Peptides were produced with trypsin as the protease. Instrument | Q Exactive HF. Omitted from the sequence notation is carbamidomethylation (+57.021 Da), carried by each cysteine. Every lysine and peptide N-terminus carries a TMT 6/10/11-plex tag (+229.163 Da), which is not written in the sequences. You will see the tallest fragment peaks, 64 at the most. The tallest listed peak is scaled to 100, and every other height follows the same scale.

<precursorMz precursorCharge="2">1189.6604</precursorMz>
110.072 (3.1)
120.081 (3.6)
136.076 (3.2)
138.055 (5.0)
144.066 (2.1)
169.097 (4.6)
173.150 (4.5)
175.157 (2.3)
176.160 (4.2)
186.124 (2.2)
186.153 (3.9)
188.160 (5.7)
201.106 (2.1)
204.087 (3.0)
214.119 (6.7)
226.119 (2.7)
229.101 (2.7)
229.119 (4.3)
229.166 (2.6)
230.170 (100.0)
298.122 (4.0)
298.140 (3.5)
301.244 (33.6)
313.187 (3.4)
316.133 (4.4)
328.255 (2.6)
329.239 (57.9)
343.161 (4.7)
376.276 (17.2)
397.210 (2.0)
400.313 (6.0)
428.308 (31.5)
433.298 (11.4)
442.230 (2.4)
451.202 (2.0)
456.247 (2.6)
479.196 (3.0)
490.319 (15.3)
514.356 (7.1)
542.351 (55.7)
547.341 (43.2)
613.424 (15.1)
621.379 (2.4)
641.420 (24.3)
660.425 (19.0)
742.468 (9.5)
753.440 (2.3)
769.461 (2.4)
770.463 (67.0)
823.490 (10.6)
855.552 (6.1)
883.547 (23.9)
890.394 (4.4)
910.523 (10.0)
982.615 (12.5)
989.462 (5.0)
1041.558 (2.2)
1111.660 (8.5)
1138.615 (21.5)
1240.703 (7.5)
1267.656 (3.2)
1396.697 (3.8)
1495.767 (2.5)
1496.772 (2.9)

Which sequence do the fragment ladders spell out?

Converting the precursor at m/z 1189.6604 (2+) to neutral mass gives 2377.306 Da.

Starting from water plus a proton (19.018), the y series reads from the C-terminus:
y1 376.276: +357.258 = K(+229.16)
y2 433.298: +57.022 = G
y3 490.319: +57.021 = G
y4 547.341: +57.022 = G
y5 660.425: +113.084 = L/I
y6 823.490: +163.065 = Y
y7 910.523: +87.033 = S
y8 1041.558: +131.035 = M
y9 1138.615: +97.057 = P
y10 1267.656: +129.041 = E
y11 1396.697: +129.041 = E
y12 1495.767: +99.070 = V
The gap from the last y ion to the whole peptide (MH+) is 882.55, which corresponds to an open gap

The b ladder begins at 1.007 (a proton) and is read from the N-terminus:
b1 329.239: +328.232 = V with the terminal +229.16
b2 428.308: +99.069 = V
b3 542.351: +114.043 = N
b4 641.420: +99.069 = V
b5 770.463: +129.043 = E
b6 883.547: +113.084 = L/I
b7 982.615: +99.068 = V
b8 1111.660: +129.045 = E
b9 1240.703: +129.043 = E

For the matched peptide, VVNVEIVEEPMSYIGGGK, the calculated mass is 2377.297 Da. Telling L from I takes more than these masses.

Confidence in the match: 99%
Ion assignments: 376.276 y1 | 433.298 y2 | 490.319 y3 | 547.341 y4 | 660.425 y5 | 823.490 y6 | 910.523 y7 | 1041.558 y8 | 1138.615 y9 | 1267.656 y10 | 1396.697 y11 | 1495.767 y12 | 329.239 b1 | 428.308 b2 | 542.351 b3 | 641.420 b4 | 770.463 b5 | 883.547 b6 | 982.615 b7 | 1111.660 b8 | 1240.703 b9 | 753.440 b5-NH3 | 301.244 a1 | 400.313 a2 | 514.356 a3 | 613.424 a4 | 742.468 a5 | 855.552 a6 | 186.124 int. VN-CO | 201.106 int. PM-CO | 214.119 int. VN | 229.101 int. PM | 229.119 int. VE | 298.122 int. PMS-H2O | 313.187 int. VNV | 316.133 int. PMS | 343.161 int. NVE | 442.230 int. VNVE | 456.247 int. NVEI | 479.196 int. PMSY | 136.076 immonium Y | 230.170 whole tag | 1496.772 y12 isotope